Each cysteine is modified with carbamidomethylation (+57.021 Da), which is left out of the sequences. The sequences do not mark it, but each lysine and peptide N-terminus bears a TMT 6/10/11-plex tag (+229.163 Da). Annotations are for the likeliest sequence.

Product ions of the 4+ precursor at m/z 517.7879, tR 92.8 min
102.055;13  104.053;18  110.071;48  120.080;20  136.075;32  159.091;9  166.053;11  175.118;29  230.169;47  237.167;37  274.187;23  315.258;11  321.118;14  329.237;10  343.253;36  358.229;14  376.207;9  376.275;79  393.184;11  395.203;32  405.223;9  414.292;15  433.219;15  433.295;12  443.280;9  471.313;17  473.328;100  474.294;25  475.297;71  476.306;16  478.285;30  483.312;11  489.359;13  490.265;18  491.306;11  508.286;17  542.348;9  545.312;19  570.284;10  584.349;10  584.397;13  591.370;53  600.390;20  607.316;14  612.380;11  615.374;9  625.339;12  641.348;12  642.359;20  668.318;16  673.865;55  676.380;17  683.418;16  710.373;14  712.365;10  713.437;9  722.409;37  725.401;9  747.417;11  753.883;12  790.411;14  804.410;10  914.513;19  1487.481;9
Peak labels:
- y1 +K, 376.275
- y2 +P, 473.328
- y2 2+, 237.167
- y7, 914.513
- y10 2+ +PTH, 625.339
- y11 2+ +P, 673.865
- b2 +FT, 478.285
- b3 +L, 591.370
- b4 +M, 722.409
- b11 2+, 712.365
- b12-H2O 2+, 753.883
- internal PPTH, 433.219
- imm(M), 104.053
- imm(H), 110.071
- imm(F), 120.080
- tag ion, 230.169
First choice: FTLMPPTHPGDTAPK
Assignment confidence: confident, 99%
Mods: only the fixed ones; Calculated monoisotopic mass: 2067.1229 Da; Explained intensity: 43%; Cleavages seen: 8 of 14; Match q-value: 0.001; Taxon: Felis catus

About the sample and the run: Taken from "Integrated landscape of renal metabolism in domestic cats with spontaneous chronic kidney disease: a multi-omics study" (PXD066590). This one is from Felis catus. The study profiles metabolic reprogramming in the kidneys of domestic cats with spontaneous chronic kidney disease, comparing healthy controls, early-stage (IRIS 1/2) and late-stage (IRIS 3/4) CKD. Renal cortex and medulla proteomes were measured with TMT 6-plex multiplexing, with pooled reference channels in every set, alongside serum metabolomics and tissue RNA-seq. Protease for the digest: trypsin. Acquisition was done on Orbitrap Fusion Lumos.